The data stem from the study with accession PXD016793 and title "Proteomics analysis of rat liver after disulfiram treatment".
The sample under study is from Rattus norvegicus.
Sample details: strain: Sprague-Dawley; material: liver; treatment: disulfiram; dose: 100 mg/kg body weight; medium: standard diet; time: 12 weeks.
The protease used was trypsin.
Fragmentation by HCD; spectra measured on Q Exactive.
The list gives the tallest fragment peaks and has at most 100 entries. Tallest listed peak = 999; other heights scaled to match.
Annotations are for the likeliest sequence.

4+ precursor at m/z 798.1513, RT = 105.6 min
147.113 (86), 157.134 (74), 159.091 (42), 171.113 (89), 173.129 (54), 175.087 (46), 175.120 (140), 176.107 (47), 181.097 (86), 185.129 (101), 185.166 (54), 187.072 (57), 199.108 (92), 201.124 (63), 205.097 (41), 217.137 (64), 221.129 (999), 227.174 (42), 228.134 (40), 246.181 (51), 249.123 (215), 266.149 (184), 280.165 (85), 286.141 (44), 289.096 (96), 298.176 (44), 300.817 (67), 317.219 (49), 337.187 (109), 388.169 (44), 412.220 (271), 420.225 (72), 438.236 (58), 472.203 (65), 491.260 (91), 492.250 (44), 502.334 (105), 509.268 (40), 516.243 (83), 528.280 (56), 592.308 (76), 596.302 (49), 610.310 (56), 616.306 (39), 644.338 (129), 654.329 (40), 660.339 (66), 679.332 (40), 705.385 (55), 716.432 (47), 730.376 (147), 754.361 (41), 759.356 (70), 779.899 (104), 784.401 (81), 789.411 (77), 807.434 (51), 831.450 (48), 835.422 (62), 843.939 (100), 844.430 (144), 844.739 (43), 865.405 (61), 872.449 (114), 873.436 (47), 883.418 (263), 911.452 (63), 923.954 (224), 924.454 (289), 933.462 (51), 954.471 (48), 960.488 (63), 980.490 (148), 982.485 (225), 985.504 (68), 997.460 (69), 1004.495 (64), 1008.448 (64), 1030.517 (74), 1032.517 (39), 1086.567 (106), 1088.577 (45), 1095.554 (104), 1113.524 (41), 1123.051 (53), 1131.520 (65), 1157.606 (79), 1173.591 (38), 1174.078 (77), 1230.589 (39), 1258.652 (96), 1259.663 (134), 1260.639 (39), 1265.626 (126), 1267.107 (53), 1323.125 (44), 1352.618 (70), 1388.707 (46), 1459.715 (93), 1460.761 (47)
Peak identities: 147.11 y1 +K | 246.18 y2 +V | 317.22 y3 +A | 502.33 y4 +K[Carbamidomethyl] | 716.43 y6 +VD | 831.45 y7 +D | 960.49 y8 +E | 1088.58 y9 +K | 1259.66 y11 +GN | 1388.71 y12 +E | 1459.72 y13 +A | 730.38 y13++ | 779.90 y14++ +V | 843.94 y15++ +Q | 923.95 y16++ +C[Carbamidomethyl] | 616.31 y16+++ | 980.49 y17++ +I | 1123.05 y20++ +GEV | 1173.59 y21++ +T | 1265.63 y23++ +PS | 249.12 b2 +TF | 660.34 b6 | 844.43 b8 +PS | 1131.52 b11 +TGE | 1230.59 b12 +V | 835.42 y15-NH3++ | 528.28 b5-H2O | 1113.52 b11-H2O | 221.13 a2 | 280.17 int. PTV-H2O | 286.14 int. PST | 298.18 int. PTV | 412.22 int. PTVN | 472.20 int. PSTGE | 509.27 int. PTVNP | 596.30 int. PTVNPS | 924.45 y16++ isotope
Best hit: TFPTVNPSTGEVIC[Carbamidomethyl]QVAEGNKEDVDK[Carbamidomethyl]AVK
How sure: 90%
PTMs: carbamidomethylation on C14 and carbamidomethylation on K26
Chemical formula: C136H221N37O49S
Theoretical neutral mass: 3188.5660 Da
Intensity explained: 48%
Observed mass: 3188.576 Da